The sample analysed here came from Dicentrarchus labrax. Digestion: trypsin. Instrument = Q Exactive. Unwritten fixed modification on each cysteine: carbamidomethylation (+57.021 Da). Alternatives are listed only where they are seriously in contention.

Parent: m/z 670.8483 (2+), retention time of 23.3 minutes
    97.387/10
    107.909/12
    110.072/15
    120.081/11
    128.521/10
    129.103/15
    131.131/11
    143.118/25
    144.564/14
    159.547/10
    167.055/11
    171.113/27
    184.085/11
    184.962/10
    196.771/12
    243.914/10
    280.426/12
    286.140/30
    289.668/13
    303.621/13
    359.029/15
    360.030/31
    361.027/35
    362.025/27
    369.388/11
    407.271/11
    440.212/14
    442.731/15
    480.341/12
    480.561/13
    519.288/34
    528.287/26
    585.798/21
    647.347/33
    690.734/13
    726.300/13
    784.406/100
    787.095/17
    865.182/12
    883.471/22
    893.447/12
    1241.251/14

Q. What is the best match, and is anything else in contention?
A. AVDATVHQAVSSR (0.99)

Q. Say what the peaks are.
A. 519.288: y(5), 647.347: y(6), 784.406: y(7), 883.471: y(8), 528.287: y(10) 2+, 585.798: y(11) 2+, 171.113: b(2), 286.140: b(3), 893.447: b(9), 440.212: b(5)-H2O, 143.118: a(2), 110.072: H immonium

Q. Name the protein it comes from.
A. Protein disulfide-isomerase A6 (pdia6, A0A8P4GEN7), residues 228 to 240.

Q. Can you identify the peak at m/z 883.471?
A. m/z: 883.471 | Ion: y(8) | Description: the last 8 residues (VHQAVSSR), charge 1+